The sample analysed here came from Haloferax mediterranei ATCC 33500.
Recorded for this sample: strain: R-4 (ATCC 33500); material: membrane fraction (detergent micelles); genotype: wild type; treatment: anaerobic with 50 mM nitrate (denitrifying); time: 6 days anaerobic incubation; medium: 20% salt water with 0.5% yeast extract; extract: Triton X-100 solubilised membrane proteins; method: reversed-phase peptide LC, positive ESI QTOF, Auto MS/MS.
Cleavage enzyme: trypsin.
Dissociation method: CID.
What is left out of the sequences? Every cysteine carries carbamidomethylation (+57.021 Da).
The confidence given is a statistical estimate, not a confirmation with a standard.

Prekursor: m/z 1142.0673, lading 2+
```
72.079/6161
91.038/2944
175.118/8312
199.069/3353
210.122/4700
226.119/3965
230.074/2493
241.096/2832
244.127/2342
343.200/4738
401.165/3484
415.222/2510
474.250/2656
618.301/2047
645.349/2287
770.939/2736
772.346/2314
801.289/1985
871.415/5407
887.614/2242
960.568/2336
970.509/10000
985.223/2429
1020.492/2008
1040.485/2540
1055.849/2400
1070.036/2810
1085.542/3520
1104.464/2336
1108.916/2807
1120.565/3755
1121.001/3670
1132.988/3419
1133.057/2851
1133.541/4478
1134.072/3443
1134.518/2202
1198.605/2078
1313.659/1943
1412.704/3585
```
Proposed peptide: [Carbamyl]-TVVDGEQVVDLDPDIGYLHR
Reliability: highly likely
Elemental formula: C99H155N27O35; Calculated monoisotopic mass: 2282.1179 Da; Precursor error: +0.9 ppm; Matched intensity: 54%; Bonds covered: 10 of 19; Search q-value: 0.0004; Species: Haloferax mediterranei; Stretches of unproven order: D4-Q7, D10-L11, P13-I15, G16-H19
Assignments:
72.079  imm. V
175.118  y(1)+
226.119  b(2)-H2O+
244.127  b(2)+
343.200  b(3)+
401.165  VDGE internal
645.349  y(5)+
772.346  b(7)+
871.415  b(8)+
970.509  y(8)+
1020.492  y(18)++
1070.036  y(19)++
1085.542  y(9)+
1133.057  precursor-H2O++
1133.541  precursor-NH3++
1198.605  b(11)+
1313.659  y(11)+
1412.704  y(12)+